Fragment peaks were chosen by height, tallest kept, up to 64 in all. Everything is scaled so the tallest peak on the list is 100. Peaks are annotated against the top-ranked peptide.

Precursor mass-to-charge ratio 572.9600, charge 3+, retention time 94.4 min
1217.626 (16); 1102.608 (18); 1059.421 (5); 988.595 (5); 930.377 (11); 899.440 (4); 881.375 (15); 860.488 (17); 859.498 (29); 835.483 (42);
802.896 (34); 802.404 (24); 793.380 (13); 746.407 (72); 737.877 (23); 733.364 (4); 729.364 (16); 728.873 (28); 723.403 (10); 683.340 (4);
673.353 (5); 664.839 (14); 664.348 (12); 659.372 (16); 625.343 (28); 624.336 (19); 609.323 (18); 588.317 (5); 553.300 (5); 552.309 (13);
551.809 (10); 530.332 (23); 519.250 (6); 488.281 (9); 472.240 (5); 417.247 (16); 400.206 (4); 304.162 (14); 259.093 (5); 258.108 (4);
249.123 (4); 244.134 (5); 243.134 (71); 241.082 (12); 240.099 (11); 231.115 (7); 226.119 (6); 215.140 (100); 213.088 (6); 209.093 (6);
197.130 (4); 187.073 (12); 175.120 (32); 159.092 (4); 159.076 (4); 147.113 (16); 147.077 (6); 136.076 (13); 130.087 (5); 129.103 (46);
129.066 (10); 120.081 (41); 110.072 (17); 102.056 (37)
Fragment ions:
175.120: y1
304.162: y2
417.247: y3
530.332: y4
659.372: y5
746.407: y6
859.498: y7
1102.608: y9
551.809: y9++
1217.626: y10
609.323: y10++
673.353: y11++
737.877: y12++
802.404: y13++
243.134: b2
664.348: y11-H2O++
664.839: y11-NH3++
728.873: y12-H2O++
215.140: a2
240.099: int(EQ-H2O)
241.082: int(EE-H2O)
258.108: int(EQ)
259.093: int(EE)
472.240: int(N(deam)DKI)
102.056: immonium E
552.309: y9++ 13C
Candidates, best first:
#1 IEEQN(deam)DKISELIER | 98%
Theoretical neutral mass: 1715.8578 Da
Precursor error: +0.2 ppm
Stretches of unproven order: D6-K7

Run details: The sample analysed here came from Homo sapiens. The sample: material: cell line. enzyme=trypsin. Fragmentation | HCD.